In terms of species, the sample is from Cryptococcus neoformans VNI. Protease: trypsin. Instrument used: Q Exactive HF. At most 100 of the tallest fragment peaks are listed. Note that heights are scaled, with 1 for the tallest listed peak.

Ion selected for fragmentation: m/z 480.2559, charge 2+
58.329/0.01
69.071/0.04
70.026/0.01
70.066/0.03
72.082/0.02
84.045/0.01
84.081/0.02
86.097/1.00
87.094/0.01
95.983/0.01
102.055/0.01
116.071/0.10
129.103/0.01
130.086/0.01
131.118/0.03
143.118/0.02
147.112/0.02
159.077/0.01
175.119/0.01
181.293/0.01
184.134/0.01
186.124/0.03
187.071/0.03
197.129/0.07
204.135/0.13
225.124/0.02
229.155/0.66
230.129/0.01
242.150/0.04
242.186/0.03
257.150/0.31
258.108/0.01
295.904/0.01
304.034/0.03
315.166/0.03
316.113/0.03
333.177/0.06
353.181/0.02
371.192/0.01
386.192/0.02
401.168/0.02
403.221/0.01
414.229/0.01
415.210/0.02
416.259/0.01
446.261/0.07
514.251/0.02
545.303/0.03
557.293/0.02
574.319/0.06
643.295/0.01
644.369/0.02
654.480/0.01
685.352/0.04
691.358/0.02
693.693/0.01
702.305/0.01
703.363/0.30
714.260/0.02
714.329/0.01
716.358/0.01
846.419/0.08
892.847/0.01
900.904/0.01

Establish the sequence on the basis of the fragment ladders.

Converting the precursor at m/z 480.2559 (2+) to neutral mass gives 958.497 Da.

The y ions, taken from the C-terminus, build up from water plus a proton (19.018):
y1 147.112: +128.094 = K
y2 204.135: +57.023 = G
y3 333.177: +129.042 = E
y4 446.261: +113.084 = L/I
y5 574.319: +128.058 = Q
y6 703.363: +129.044 = E
y7 846.419: +143.056 = E(+14.02)
Interval from the last y ion to the full peptide (MH+): 113.09 = L/I

The b series goes from the N-terminus, and its starting value is a proton (1.007):
b2 257.150: +256.143 = a gap (could be K + Q, in either order)
b3 386.192: +129.042 = E
b4 514.251: +128.059 = Q

Record: peptide IE(me)EQLEGK, matched; mass 958.497 Da, calculated. The steps do not tell L from I, so the letters chosen there are not shown by the ladders.

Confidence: probable, 90%
Assigned peaks:
imm E-18: 84.05
imm K-17: 84.08
imm L/I: 86.10
imm E: 102.06
y1-18: 129.10
y1-17: 130.09
y1: 147.11
int. EG-28: 159.08
y2-18: 186.12
int. EG: 187.07
y2: 204.14
a2: 229.16
int. QL: 242.15
b2: 257.15
int. EQ: 258.11
y3-18: 315.17
y3: 333.18
int. EQL-18: 353.18
int. EQL: 371.19
b3: 386.19
int. E(me)EQ: 401.17
y4: 446.26
b4: 514.25
y5-17: 557.29
y5: 574.32
y6-18: 685.35
y6: 703.36
y7: 846.42